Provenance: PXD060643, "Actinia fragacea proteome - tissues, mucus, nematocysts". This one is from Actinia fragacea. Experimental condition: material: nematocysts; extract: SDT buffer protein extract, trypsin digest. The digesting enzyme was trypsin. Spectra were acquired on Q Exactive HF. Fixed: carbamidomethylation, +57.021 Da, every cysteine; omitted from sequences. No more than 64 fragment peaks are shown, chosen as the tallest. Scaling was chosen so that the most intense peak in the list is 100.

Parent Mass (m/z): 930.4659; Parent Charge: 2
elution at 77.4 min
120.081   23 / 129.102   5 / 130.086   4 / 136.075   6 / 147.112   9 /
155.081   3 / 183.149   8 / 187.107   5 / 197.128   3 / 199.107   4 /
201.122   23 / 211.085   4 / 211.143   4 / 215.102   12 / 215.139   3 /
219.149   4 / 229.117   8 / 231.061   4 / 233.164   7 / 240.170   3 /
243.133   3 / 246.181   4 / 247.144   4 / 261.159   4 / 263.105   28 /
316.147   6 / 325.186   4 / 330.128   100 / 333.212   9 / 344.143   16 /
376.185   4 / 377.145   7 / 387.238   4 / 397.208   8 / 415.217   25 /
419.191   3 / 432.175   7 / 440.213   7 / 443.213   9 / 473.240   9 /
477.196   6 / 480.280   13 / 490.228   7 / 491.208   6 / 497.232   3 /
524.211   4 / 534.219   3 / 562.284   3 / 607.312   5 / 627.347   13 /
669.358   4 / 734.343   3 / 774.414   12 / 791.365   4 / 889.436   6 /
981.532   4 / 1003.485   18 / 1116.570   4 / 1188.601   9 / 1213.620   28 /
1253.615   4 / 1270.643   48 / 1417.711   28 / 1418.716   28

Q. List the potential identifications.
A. VDDIFGPINDFFFSVK, confident

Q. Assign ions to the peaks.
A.
y1 147.112
y2 246.181
y3 333.212
y4 480.280
y5 627.347
y6 774.414
y7 889.436
y8 1003.485
y9 1116.570
y10 1213.620
y10²⁺ 607.312
y11 1270.643
y12 1417.711
b2 215.102
b3 330.128
b4 443.213
y1-H2O 129.102
y1-NH3 130.086
y11-NH3 1253.615
a2 187.107
a4 415.217
int. GP 155.081
int. PI-CO 183.149
int. DI-CO 201.122
int. PI 211.143
int. DI 229.117
int. DD 231.061
int. IF-CO 233.164
int. IF 261.159
int. PIN 325.186
int. DDI 344.143
int. DIF 376.185
int. NDF 377.145
int. PIND 440.213
int. INDF 490.228
int. NDFF 524.211
int. PINDFF 734.343
imm. F 120.081
y12 13C 1418.716